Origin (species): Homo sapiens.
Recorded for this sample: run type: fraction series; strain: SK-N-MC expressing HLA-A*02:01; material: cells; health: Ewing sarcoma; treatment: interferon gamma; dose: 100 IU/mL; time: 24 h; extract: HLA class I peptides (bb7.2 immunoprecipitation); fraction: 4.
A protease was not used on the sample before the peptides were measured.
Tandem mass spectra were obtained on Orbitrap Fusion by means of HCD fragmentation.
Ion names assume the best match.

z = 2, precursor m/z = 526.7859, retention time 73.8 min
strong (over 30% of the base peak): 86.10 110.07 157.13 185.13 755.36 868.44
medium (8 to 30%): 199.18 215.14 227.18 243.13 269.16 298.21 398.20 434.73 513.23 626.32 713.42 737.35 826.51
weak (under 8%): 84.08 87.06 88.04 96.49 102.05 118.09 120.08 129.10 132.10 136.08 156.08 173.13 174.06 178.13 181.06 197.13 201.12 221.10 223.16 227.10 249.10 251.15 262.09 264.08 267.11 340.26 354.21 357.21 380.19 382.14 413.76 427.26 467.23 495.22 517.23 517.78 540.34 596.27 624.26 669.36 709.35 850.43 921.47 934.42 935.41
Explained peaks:
- 132.10: y_1
- 269.16: y_2
- 398.20: y_3
- 513.23: y_4
- 626.32: y_5
- 755.36: y_6
- 868.44: y_7
- 434.73: y_7++
- 185.13: b_2
- 298.21: b_3
- 427.26: b_4
- 540.34: b_5
- 921.47: b_8
- 251.15: y_2-H2O
- 380.19: y_3-H2O
- 495.22: y_4-H2O
- 737.35: y_6-H2O
- 850.43: y_7-H2O
- 157.13: a_2
- 517.78: prec-H2O++
- 199.18: internal IL-CO
- 215.14: internal LE-CO
- 227.18: internal IL
- 243.13: internal LE
- 249.10: internal EH-H2O
- 267.11: internal EH
- 382.14: internal DEH
- 86.10: immonium L/I
- 88.04: immonium D
- 102.05: immonium E
- 110.07: immonium H
ID: AILELDEHL
Match confidence: confident
Modified residues: none | Molecular formula: C47H77N11O16 | Monoisotopic mass: 1051.5550 Da | Share of listed intensity explained: 82% | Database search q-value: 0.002 | Neutral mass: 1051.557 Da